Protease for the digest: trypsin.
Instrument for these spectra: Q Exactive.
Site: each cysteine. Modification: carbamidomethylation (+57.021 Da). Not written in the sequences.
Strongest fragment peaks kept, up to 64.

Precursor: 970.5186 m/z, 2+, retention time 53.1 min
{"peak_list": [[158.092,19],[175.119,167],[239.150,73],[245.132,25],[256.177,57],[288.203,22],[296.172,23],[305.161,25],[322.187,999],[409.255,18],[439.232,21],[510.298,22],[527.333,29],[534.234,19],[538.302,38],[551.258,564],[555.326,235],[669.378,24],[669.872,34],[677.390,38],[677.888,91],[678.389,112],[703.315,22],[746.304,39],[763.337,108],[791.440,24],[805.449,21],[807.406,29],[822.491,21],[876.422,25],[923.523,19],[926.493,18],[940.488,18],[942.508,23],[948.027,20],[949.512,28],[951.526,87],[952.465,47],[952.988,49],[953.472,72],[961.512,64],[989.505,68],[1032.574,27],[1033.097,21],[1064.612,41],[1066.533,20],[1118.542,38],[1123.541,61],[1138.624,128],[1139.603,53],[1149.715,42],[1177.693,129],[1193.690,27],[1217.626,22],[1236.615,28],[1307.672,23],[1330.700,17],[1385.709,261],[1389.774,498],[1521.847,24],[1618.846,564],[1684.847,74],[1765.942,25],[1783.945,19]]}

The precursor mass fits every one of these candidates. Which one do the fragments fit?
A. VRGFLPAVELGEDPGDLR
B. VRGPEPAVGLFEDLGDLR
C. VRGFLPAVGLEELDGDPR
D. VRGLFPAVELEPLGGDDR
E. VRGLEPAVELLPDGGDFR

E.

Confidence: very high, 99%
Assignments: 175.119 -> y1; 322.187 -> y2; 551.258 -> y5; 763.337 -> y7; 876.422 -> y8; 989.505 -> y9; 1118.542 -> y10; 1217.626 -> y11; 1385.709 -> y13; 1684.847 -> y16; 256.177 -> b2; 555.326 -> b5; 822.491 -> b8; 951.526 -> b9; 1064.612 -> b10; 1177.693 -> b11; 1389.774 -> b13; 1618.846 -> b16; 158.092 -> y1-NH3; 305.161 -> y2-NH3; 534.234 -> y5-NH3; 746.304 -> y7-NH3; 239.150 -> b2-NH3; 296.172 -> b3-NH3; 409.255 -> b4-NH3; 538.302 -> b5-NH3; 527.333 -> a5; 961.512 -> precursor-H2O++